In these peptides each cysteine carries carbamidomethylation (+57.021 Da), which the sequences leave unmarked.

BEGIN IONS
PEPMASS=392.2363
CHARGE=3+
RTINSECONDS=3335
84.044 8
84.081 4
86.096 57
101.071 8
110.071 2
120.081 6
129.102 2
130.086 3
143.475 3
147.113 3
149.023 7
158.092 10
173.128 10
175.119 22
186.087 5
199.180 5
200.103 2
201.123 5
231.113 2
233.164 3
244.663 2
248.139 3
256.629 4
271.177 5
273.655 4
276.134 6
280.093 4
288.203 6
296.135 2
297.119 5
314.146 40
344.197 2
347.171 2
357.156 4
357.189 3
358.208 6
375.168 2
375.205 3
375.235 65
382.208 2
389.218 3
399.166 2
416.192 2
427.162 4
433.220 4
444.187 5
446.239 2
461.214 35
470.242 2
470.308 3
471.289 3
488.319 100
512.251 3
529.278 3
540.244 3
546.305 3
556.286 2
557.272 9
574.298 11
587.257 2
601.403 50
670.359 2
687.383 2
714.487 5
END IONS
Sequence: NAQFIIISLR
ID confidence: firm
PTMs: none
Elemental formula: C54H91N15O14
Intensity explained: 86%
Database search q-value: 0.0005
Observed mass: 1173.687 Da
Ion assignments: 84.044 Q-NH3 immonium, 86.096 L/I immonium, 101.071 Q immonium, 120.081 F immonium, 158.092 a2, 173.128 internal IS-CO, 175.119 y1, 186.087 b2, 200.103 internal AQ, 201.123 internal IS, 244.663 y4 2+, 248.139 internal QF-CO, 271.177 y2-NH3, 276.134 internal QF, 288.203 y2, 296.135 b3-H2O, 297.119 b3-NH3, 314.146 b3, 347.171 internal AQF, 358.208 y3-NH3, 375.235 y3, 389.218 internal QFI, 433.220 a4, 444.187 b4-NH3, 461.214 b4, 470.308 y4-H2O, 471.289 y4-NH3, 488.319 y4, 546.305 a5, 556.286 b5-H2O, 557.272 b5-NH3, 574.298 b5, 601.403 y5, 670.359 b6-NH3, 687.383 b6, 714.487 y6

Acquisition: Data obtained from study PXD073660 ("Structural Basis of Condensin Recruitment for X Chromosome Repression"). Sampled organism(s): Caenorhabditis elegans. The sample: treatment: BS3 cross-linking; dose: 0.5 mM BS3; extract: in-gel trypsin digest of cross-linked bands. Peptides were generated by digestion with trypsin. Which instrument? Orbitrap Ascend.